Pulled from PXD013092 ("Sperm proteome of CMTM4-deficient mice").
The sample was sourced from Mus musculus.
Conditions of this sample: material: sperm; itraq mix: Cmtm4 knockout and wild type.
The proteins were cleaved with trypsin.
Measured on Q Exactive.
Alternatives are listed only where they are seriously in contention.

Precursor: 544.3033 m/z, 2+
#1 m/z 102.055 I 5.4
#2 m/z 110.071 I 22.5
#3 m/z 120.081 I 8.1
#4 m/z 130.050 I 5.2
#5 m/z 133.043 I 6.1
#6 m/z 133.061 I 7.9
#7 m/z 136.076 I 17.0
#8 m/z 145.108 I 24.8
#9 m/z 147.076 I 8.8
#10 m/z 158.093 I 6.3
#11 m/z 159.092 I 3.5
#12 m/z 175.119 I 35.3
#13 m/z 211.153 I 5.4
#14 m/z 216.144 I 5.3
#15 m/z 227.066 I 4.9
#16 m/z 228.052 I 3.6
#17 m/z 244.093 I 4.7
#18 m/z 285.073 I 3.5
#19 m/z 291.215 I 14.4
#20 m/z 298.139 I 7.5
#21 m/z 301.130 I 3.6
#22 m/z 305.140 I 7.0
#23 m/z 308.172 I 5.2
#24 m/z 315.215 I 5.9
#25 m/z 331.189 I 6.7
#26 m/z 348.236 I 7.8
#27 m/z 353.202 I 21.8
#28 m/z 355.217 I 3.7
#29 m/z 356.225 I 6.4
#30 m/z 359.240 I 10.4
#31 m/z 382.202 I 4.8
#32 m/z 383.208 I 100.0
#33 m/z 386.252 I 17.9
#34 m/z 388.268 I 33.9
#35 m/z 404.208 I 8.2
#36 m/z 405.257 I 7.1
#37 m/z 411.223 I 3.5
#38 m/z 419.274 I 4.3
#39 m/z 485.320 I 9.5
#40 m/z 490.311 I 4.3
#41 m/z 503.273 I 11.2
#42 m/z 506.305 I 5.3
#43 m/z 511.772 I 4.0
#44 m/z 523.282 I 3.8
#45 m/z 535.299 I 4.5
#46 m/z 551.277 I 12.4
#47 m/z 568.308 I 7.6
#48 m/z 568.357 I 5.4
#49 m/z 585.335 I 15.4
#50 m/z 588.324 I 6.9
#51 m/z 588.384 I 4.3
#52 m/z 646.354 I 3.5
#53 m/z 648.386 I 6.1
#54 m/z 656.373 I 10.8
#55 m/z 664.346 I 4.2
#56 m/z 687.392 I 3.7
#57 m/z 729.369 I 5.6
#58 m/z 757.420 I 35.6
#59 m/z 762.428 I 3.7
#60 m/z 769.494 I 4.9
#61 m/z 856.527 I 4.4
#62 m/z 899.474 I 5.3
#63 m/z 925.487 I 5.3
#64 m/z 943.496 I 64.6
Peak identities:
  175.119 y1
  359.240 y3
  585.335 y5
  656.373 y6
  757.420 y7
  331.189 b1
  503.273 b3
  729.369 b5
  158.093 y1-NH3
  568.308 y5-NH3
  535.299 parent-H2O²⁺
  298.139 int. APE
  411.223 int. PEAL
  102.055 Imm-E
  159.092 Imm-W
  145.108 intact tag
Assignment: (+144.10)-WTAPEALR (tentative, 50%); else (+144.10)-WTAPEAIR (tentative, 50%)
Leucine and isoleucine cannot be told apart here.